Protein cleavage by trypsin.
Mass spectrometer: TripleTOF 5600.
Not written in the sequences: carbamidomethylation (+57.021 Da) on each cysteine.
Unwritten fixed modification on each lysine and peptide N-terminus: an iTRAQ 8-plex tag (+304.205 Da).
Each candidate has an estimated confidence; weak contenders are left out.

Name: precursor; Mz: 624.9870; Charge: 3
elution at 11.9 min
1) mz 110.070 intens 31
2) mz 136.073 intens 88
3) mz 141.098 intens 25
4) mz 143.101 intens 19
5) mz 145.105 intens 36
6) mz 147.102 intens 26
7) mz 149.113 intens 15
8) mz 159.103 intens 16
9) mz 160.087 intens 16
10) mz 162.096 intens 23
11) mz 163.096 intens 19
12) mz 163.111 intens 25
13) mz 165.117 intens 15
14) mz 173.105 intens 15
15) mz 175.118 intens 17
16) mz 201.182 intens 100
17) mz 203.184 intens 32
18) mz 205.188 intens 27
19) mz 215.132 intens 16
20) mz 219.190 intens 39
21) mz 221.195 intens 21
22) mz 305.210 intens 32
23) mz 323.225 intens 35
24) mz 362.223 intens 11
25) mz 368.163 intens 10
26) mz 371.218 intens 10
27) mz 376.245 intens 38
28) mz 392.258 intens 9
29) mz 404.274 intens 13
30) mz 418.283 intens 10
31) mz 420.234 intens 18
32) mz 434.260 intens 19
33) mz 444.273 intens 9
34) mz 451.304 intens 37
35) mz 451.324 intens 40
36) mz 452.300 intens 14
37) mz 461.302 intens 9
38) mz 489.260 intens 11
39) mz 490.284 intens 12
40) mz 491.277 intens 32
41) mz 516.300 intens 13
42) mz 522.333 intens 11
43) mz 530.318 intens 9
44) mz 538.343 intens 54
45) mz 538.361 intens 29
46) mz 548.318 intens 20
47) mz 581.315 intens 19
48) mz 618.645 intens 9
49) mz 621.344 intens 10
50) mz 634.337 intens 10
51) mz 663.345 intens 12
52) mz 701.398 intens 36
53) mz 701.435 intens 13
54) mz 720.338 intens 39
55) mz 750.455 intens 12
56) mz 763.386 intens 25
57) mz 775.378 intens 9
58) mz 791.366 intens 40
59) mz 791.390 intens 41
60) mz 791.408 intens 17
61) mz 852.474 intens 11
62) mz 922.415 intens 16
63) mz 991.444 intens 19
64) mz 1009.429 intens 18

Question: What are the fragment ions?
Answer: imm. Y (136.073), whole tag (305.210), b1 (376.245), y1 (451.324), b2 (491.277), y2 (538.343), y3 (701.398), b5 (720.338), a6 (763.386), b6 (791.390), b7 (922.415), b8-H2O (991.444), b8 (1009.429)

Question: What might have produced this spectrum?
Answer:
* AN[+0.9840]GDGAMSYYSK 0.90

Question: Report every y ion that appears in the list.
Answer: y1, y2 and y3.

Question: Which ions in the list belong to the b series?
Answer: b1, b2, b5, b6, b7 and b8.

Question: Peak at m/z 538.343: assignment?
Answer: The peak at m/z 538.343 belongs to y2, i.e. the last 2 residues (SK), charge 1+.